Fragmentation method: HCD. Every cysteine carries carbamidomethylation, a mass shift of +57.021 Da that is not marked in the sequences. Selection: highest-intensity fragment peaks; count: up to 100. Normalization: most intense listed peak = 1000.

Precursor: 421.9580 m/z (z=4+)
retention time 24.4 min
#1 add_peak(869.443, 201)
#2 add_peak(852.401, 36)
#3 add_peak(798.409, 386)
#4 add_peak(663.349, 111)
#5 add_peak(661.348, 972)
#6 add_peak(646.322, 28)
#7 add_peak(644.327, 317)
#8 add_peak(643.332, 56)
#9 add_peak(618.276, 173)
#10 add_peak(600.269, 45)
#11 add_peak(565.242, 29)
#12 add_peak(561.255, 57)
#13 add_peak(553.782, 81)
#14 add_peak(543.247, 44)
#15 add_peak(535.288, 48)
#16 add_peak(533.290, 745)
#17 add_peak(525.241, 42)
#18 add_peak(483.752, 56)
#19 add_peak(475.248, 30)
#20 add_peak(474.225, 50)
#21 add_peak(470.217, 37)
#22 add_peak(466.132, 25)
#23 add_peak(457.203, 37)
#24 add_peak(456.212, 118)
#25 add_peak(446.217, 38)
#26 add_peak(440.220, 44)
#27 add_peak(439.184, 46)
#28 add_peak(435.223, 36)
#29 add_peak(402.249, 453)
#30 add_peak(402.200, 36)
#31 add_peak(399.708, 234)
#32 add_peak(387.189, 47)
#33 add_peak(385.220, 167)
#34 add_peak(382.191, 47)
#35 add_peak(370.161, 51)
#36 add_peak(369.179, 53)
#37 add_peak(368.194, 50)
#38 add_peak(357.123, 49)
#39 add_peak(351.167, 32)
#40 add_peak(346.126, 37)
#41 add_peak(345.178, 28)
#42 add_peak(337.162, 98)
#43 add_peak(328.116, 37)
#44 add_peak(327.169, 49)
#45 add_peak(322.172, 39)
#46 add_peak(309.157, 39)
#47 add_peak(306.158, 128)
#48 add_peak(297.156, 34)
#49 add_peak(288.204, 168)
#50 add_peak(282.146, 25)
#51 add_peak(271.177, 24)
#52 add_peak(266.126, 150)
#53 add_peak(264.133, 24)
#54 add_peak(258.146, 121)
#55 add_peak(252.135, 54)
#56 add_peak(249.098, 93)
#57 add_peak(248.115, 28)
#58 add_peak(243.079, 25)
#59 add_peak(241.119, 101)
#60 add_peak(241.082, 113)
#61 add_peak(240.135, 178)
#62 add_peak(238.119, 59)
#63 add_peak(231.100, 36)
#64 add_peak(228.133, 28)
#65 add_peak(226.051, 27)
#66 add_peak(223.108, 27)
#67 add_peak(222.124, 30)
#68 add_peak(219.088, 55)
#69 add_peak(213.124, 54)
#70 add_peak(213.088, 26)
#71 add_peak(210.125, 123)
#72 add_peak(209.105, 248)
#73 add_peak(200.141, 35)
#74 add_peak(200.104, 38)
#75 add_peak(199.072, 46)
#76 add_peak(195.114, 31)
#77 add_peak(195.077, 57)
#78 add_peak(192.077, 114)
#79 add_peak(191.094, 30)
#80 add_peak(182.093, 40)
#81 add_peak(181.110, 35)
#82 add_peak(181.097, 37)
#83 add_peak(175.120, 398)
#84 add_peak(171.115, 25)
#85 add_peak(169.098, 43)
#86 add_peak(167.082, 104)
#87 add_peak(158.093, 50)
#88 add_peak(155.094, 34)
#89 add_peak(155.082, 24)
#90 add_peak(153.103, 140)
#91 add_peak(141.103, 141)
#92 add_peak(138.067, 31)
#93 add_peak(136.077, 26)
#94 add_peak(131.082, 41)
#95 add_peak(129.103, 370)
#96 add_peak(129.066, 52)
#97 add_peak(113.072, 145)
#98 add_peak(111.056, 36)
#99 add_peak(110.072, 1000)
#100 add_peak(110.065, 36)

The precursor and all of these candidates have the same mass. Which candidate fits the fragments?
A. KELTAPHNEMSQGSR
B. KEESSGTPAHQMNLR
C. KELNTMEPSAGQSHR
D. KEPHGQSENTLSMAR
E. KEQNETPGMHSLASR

KEESSGTPAHQMNLR, choice B.

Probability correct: 0.99
Identified fragments: immonium H = 110.07; internal PA-CO = 141.10; y1-NH3 = 158.09; internal PA = 169.10; y1 = 175.12; internal AH-CO = 181.11; internal NL-CO = 200.14; internal AH = 209.11; internal NL = 228.13; b2-H2O = 240.14; b2-NH3 = 241.12; b2 = 258.15; internal HQ = 266.13; y2-NH3 = 271.18; y2 = 288.20; internal PAH = 306.16; internal GTPA = 327.17; internal EES-H2O = 328.12; internal AHQ = 337.16; internal EES = 346.13; b3-H2O = 369.18; b3-NH3 = 370.16; y3-NH3 = 385.22; b3 = 387.19; y6++ = 399.71; y3 = 402.25; y7++ = 435.22; b4-H2O = 456.21; b4 = 474.23; y8++ = 483.75; y4 = 533.29; b5-H2O = 543.25; y10-H2O++ = 553.78; b5 = 561.26; b6-H2O = 600.27; b6 = 618.28; y5-NH3 = 644.33; y5 = 661.35; y6 = 798.41; y7 = 869.44